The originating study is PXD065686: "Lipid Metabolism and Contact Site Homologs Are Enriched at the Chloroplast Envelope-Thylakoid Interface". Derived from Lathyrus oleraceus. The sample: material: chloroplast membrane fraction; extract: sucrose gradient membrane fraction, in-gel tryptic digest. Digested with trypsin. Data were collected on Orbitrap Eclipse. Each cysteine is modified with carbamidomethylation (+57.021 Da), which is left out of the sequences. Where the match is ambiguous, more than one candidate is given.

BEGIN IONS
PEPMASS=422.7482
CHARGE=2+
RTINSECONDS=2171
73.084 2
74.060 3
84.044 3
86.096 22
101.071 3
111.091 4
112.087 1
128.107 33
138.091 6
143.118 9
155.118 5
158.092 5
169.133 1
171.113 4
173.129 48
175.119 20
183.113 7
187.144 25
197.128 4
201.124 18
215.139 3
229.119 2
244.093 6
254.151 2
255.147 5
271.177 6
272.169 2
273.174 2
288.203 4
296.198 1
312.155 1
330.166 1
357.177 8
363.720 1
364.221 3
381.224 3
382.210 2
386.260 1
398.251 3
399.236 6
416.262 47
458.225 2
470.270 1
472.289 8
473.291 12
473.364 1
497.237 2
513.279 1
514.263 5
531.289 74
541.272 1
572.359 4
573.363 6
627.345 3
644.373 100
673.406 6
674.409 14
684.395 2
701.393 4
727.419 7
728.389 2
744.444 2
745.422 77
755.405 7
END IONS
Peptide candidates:
1) VTIDQLR, 0.99
Mods: none
Theoretical neutral mass: 843.4814 Da
Precursor error: +0.5 ppm
Bond coverage: 6 of 6
Explained peaks: 175.119 (y1+), 288.203 (y2+), 416.262 (y3+), 531.289 (y4+), 644.373 (y5+), 745.422 (y6+), 201.124 (b2+), 158.092 (y1-NH3+), 271.177 (y2-NH3+), 398.251 (y3-H2O+), 399.236 (y3-NH3+), 513.279 (y4-H2O+), 514.263 (y4-NH3+), 627.345 (y5-NH3+), 728.389 (y6-NH3+), 183.113 (b2-H2O+), 296.198 (b3-H2O+), 173.129 (a2+), 187.144 (internal TI-CO), 197.128 (internal TI-H2O), 215.139 (internal TI), 229.119 (internal ID), 244.093 (internal DQ), 312.155 (internal TID-H2O), 330.166 (internal TID), 357.177 (internal IDQ), 458.225 (internal TIDQ), 74.060 (imm T), 84.044 (imm Q-NH3), 86.096 (imm L/I), 101.071 (imm Q), 112.087 (imm R-NH3)